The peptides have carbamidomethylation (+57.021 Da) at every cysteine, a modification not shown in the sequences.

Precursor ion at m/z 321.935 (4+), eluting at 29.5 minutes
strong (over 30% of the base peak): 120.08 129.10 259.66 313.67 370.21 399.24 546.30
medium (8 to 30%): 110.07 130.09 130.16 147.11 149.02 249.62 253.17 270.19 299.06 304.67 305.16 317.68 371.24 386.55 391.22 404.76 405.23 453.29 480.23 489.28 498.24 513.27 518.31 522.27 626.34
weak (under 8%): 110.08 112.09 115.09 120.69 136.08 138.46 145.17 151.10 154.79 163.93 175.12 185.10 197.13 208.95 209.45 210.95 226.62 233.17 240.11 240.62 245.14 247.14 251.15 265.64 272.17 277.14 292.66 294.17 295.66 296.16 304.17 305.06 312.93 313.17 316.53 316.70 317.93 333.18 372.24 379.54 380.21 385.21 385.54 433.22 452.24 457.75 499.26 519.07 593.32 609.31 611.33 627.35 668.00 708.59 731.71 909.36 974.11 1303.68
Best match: LREFLHRGEK (high, 99%)
Molecular formula: C57H93N19O15
Calculated monoisotopic mass: 1283.7099 Da
Intensity explained: 64%
Backbone bonds with an ion: 8 of 9
From protein: Serine protease HTRA2, mitochondrial (HTRA2, O43464)
Protein positions: 338-347
Observed mass: 1283.711 Da
Ions assigned: 110.07 (Imm-H), 112.09 (Imm-R-NH3), 120.08 (Imm-F), 129.10 (y(1)-H2O), 130.09 (y(1)-NH3), 147.11 (y(1)), 209.45 (y(5)+++), 245.14 (y(4)++), 247.14 (y(6)+++), 251.15 (internal-LH), 253.17 (b(2)-NH3), 270.19 (b(2)), 294.17 (internal-HR), 304.67 (y(5)-H2O++), 305.16 (y(5)-NH3++), 313.67 (y(5)++), 317.68 (precursor-NH3++++), 317.93 (precursor-NH3++++ M+1), 333.18 (y(3)), 370.21 (y(6)++), 371.24 (a(3)), 380.21 (b(9)+++), 391.22 (y(9)+++), 399.24 (b(3)), 433.22 (internal-REF), 480.23 (internal-HRGE), 489.28 (y(4)), 499.26 (y(8)-H2O++), 518.31 (a(4)), 546.30 (b(4)), 609.31 (y(5)-NH3), 626.34 (y(5))

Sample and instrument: In terms of species, the sample is from Homo sapiens. Digested with trypsin. MS2 fragmentation method: HCD.